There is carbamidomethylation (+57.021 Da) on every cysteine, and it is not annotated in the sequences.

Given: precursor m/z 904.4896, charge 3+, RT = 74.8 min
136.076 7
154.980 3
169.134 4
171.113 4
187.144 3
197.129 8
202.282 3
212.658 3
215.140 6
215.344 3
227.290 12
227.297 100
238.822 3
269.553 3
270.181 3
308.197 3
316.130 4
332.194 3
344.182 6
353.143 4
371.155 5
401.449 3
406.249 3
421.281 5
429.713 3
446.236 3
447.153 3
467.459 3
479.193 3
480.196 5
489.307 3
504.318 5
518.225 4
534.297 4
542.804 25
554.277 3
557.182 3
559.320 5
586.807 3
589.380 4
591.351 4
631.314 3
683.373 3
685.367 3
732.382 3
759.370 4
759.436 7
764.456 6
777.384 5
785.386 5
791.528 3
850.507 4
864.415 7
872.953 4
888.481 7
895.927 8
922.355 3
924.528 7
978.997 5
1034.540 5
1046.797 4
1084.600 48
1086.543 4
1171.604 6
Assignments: 308.197 internal-PPI, 332.194 y4, 344.182 internal-TLE, 421.281 internal-PPII, 446.236 y5, 518.225 b5-H2O, 542.804 y11++, 559.320 y6, 631.314 b6-H2O, 759.370 b7-H2O, 759.436 y8, 777.384 b7, 864.415 b8, 888.481 y9, 924.528 y18++, 1084.600 y11, 1171.604 b11
Peptide call: SM[Oxidation]SLTLQSPPIITLEPVETVINAGGK - 90%
Error: +0.3 ppm; Explained intensity: 34%; Backbone bonds with an ion: 9 of 25; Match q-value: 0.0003; Protein match: Hemicentin-1 (HMCN1, Q96RW7); Protein positions: 4431-4456; Species: Homo sapiens; Observed mass: 2710.447 Da; Order not fixed by the main ion series: S1-Q7, P9-I11, I12-E15, P16-V17, T19-V20, A23-K26

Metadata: The specimen is from Homo sapiens. The protease here was trypsin. MS/MS on Orbitrap Exploris 480, fragmentation by HCD.